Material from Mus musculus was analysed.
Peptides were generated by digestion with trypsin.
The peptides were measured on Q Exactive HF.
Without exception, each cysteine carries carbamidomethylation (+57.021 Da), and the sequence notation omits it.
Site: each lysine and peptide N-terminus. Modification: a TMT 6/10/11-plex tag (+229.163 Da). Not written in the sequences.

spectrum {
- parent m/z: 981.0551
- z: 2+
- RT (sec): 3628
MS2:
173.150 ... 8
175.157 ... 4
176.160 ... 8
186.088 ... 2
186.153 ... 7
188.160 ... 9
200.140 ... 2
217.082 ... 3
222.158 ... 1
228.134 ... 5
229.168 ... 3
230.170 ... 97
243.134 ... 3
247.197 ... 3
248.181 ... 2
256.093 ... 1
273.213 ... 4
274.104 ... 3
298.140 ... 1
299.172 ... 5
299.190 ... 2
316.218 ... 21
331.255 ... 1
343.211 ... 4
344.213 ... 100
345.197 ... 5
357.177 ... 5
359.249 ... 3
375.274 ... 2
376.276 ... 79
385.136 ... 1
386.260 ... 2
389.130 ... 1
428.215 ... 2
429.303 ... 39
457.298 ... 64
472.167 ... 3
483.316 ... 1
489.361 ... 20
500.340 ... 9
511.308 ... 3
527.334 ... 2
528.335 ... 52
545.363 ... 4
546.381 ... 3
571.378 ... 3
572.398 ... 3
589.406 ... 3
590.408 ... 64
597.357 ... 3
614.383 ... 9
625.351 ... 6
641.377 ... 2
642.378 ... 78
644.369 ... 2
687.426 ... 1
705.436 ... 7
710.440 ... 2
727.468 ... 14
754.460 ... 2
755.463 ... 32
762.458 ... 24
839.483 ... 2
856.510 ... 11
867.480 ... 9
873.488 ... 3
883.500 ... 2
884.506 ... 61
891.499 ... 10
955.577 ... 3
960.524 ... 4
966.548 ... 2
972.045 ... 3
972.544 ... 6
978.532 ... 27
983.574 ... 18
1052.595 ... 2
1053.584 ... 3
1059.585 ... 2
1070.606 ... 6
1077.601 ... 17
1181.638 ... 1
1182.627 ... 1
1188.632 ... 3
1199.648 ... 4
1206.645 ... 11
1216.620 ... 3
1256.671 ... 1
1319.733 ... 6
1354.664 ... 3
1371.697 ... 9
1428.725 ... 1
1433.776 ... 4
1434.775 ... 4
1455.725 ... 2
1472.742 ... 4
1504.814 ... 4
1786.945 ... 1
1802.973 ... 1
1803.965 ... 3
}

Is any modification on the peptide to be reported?
None.

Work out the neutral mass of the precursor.
1960.096 Da, obtained as 2 × (m/z − 1.00728).

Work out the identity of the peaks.
186.09 internal AN
200.14 internal NL-CO
217.08 internal SE
228.13 internal NL
230.17 intact tag
243.13 internal LE
256.09 internal SEG-H2O
274.10 internal SEG
299.17 internal LAN
316.22 a1+
344.21 b1+
357.18 internal NLE
359.25 y1-NH3+
376.28 y1+
389.13 internal SEGD
428.22 internal ANLE
429.30 a2+
457.30 b2+
489.36 y2+
500.34 a3+
511.31 b3-NH3+
528.34 b3+
572.40 y3-H2O+
590.41 y3+
614.38 a4+
625.35 b4-NH3+
642.38 b4+
687.43 y4-H2O+
705.44 y4+
727.47 a5+
755.46 b5+
762.46 y5+
856.51 a6+
867.48 b6-NH3+
873.49 y6-H2O+
884.51 b6+
891.50 y6+
955.58 a7+
960.52 y7-H2O+
966.55 b7-NH3+
972.05 prec-H2O++
972.54 prec-NH3++
978.53 y7+
983.57 b7+
1052.60 b8-H2O+
1053.58 b8-NH3+
1059.59 y8-H2O+
1070.61 b8+
1077.60 y8+
1181.64 b9-H2O+
1182.63 b9-NH3+
1188.63 y9-H2O+
1199.65 b9+
1206.65 y9+
1256.67 b10+
1319.73 y10+
1354.66 b11-NH3+
1371.70 b11+
1433.78 y11+
1434.78 y11+ M+1
1455.73 b12-NH3+
1472.74 b12+
1504.81 y12+

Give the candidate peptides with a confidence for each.
  NLANLEVSEGDTIK (99%)

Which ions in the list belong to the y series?
y1, y2, y3, y4, y5, y6, y7, y8, y9, y10, y11 and y12.

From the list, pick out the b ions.
b1, b2, b3, b4, b5, b6, b7, b8, b9, b10, b11 and b12.